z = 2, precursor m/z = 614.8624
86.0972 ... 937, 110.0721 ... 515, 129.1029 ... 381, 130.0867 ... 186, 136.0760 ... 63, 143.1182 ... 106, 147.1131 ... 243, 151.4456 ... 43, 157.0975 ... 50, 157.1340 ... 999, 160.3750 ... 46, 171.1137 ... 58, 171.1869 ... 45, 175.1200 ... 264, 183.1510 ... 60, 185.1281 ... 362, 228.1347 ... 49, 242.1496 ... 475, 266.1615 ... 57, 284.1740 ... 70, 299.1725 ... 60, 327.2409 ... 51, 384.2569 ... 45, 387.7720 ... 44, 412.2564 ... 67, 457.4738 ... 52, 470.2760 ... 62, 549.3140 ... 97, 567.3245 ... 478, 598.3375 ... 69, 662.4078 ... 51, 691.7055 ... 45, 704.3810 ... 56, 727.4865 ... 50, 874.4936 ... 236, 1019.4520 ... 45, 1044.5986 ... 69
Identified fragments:
86.0972	imm L/I
110.0721	imm H
129.1029	y1-H2O
130.0867	y1-NH3
143.1182	int. IG-CO
147.1131	y1
157.1340	a2
171.1137	int. IG
185.1281	b2
228.1347	int. GLG
242.1496	b3
266.1615	y2-H2O
284.1740	y2
412.2564	b5
470.2760	y4
549.3140	y5-H2O
567.3245	y5
662.4078	b7
704.3810	y6
874.4936	y8
1044.5986	y10
Candidate sequences:
1) AIGLGIHPSVHK: confident
PTMs: none
Elemental formula: C56H93N17O14
Matched intensity: 84%
Protein match: Small ribosomal subunit protein bS18m (SMACR_02695, A0A8S8ZZX0)
Protein positions: 205-216
Species: Sordaria macrospora
Neutral mass: 1227.710 Da
Residues whose order the peaks leave open: A1-I2, S9-V10

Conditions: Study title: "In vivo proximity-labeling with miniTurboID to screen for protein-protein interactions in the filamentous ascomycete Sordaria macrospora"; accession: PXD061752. Organism(s): Sordaria macrospora. Digestion was done with trypsin. The measurements were made on Q Exactive HF. Fragment peaks have been charge-reduced to 1+ wherever their charge could be determined.